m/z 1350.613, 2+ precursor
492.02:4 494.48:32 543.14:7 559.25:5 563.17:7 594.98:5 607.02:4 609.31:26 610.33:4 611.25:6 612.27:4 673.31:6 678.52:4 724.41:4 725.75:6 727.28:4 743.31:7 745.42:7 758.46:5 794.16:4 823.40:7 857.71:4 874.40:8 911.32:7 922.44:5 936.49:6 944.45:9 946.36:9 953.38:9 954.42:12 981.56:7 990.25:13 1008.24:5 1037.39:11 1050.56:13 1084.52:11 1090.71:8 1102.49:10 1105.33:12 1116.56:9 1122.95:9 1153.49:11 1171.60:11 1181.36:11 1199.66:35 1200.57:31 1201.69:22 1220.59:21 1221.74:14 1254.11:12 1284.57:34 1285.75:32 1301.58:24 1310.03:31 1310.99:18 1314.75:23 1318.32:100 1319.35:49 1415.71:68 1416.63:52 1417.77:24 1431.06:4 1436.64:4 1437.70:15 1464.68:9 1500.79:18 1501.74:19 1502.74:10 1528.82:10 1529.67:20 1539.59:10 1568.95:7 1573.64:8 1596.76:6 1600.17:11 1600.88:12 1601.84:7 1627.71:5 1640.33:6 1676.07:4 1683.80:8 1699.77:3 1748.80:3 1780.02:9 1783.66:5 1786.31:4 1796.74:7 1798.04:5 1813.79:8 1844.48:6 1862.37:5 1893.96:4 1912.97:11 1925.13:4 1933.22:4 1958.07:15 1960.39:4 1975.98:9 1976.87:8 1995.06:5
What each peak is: 494.48 [y4] | 609.31 [y5] | 953.38 [y8] | 1171.60 [y10] | 1284.57 [y11] | 1500.79 [y13] | 1958.07 [y17] | 1122.95 [y20^2+] | 1084.52 [b10] | 1199.66 [b11] | 1415.71 [b13] | 1528.82 [b14] | 1975.98 [b18] | 936.49 [y8-NH3] | 1153.49 [y10-H2O] | 610.33 [y5 M+1] | 1200.57 [b11 M+1] | 1285.75 [y11 M+1] | 1416.63 [b13 M+1] | 1501.74 [y13 M+1] | 1976.87 [b18 M+1]
Peptide matches:
* INNISAEDRADTDLAM[Oxidation]NDDDFLSK via the M+1 peak [65%]
* IN[Deamidated]NISAEDRADTDLAM[Oxidation]NDDDFLSK [15%]
* INN[Deamidated]ISAEDRADTDLAM[Oxidation]NDDDFLSK [15%]
The 1 Da shift has two readings: isotope or deamidation.
From protein: Transcription regulatory protein SNF2 (SNF2, P22082); Taxon: Saccharomyces cerevisiae; Neutral mass: 2699.211 Da (M+1 peak)

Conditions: Taxon: Saccharomyces cerevisiae. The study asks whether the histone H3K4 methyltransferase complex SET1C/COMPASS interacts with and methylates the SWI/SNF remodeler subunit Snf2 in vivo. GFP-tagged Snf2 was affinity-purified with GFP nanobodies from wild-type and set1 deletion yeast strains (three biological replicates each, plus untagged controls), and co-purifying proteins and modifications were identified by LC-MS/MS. Experimental condition: material: Snf2-GFP affinity purification; extract: GFP nanobody pull-down, in-gel trypsin digest. The sample was digested using trypsin. Note that the instrument was Orbitrap Fusion. The fragment scans are low resolution (about ±0.5 m/z).